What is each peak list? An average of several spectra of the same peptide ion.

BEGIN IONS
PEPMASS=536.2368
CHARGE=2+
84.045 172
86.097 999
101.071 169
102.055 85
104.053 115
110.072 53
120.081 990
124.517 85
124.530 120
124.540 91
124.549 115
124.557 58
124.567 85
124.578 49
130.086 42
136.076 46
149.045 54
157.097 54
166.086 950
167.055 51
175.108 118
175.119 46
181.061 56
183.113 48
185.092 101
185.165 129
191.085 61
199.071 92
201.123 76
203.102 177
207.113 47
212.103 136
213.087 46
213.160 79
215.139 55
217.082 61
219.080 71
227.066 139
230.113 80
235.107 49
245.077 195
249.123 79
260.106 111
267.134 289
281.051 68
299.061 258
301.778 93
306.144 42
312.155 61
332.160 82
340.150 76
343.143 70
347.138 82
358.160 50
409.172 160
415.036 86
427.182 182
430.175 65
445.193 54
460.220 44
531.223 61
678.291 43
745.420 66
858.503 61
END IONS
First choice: EDLSMQTTF - almost certain
Chemical formula: C45H70N10O18S | Matched intensity: 69% | Cleavages seen: 5 of 8 | Organism: Escherichia coli | Residues the ladder does not order: E1-D2, M5-T7
Annotated peaks: 84.045 = imm. E-H2O, 86.097 = imm. L/I, 101.071 = imm. Q, 102.055 = a1+, 104.053 = imm. M, 120.081 = imm. F, 166.086 = y1+, 175.108 = int TT-CO, 183.113 = int LS-H2O, 185.092 = int TT-H2O, 191.085 = int SM-CO, 201.123 = int LS, 203.102 = int TT, 212.103 = int QT-H2O, 217.082 = a2+, 219.080 = int SM, 227.066 = b2-H2O+, 230.113 = int QT, 245.077 = b2+, 249.123 = y2-H2O+, 260.106 = int MQ, 267.134 = y2+, 332.160 = int LSM, 340.150 = b3-H2O+, 347.138 = int SMQ, 358.160 = b3+, 427.182 = b4-H2O+, 445.193 = b4+, 460.220 = int LSMQ

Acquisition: This one is from Escherichia coli. Fragmentation: HCD.